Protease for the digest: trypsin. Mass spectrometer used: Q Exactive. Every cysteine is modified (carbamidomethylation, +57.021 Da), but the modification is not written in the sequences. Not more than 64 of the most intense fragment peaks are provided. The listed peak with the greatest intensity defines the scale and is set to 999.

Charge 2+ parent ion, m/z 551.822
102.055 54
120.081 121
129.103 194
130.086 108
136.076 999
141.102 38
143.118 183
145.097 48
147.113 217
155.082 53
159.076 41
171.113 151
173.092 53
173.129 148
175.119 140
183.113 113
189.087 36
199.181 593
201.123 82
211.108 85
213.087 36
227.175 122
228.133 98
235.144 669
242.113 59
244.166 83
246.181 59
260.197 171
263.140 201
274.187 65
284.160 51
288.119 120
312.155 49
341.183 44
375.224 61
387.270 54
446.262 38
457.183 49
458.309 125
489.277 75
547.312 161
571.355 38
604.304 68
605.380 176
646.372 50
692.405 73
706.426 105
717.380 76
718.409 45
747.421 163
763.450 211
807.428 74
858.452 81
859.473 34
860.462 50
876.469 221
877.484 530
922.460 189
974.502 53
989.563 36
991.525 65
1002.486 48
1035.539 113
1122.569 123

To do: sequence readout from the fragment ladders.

The precursor ion at m/z 551.822 carries charge 2+, so its neutral mass is 1101.629 Da.

The y-ion series, read from the C-terminus, with a start of 19.018 (water plus a proton):
y1 147.113: +128.095 = K
y2 260.197: +113.084 = L/I
y3 375.224: +115.027 = D
y4 446.262: +71.038 = A
y5 547.312: +101.050 = T
y6 646.372: +99.060 = V
y7 747.421: +101.049 = T
y8 876.469: +129.048 = E
Step from the final y ion to the whole peptide (MH+): 226.17 = tentatively L/I + L/I

What the steps support is [226.17 Da]ETVTADLK; they leave the rest open. L stands for leucine or isoleucine, which have the same mass.

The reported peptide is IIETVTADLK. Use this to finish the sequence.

II weighs 226.168, for the gap of 226.17.
Calculated mass 1101.628 Da; observed 1101.629 Da.

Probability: 99%
Explained peaks:
  147.113 y1
  260.197 y2
  375.224 y3
  446.262 y4
  547.312 y5
  646.372 y6
  747.421 y7
  876.469 y8
  227.175 b2
  129.103 y1-18
  130.086 y1-17
  858.452 y8-18
  199.181 a2
  288.119 int. TAD
  102.055 imm(E)
Looks chimeric with: LNNGTFAIVR/2 at m/z 552.81, with y1 175.119, b2 228.133, y2 274.187, y3 387.270, y4 458.309, y5 605.380, y6 706.426, y7 763.450, y8 877.484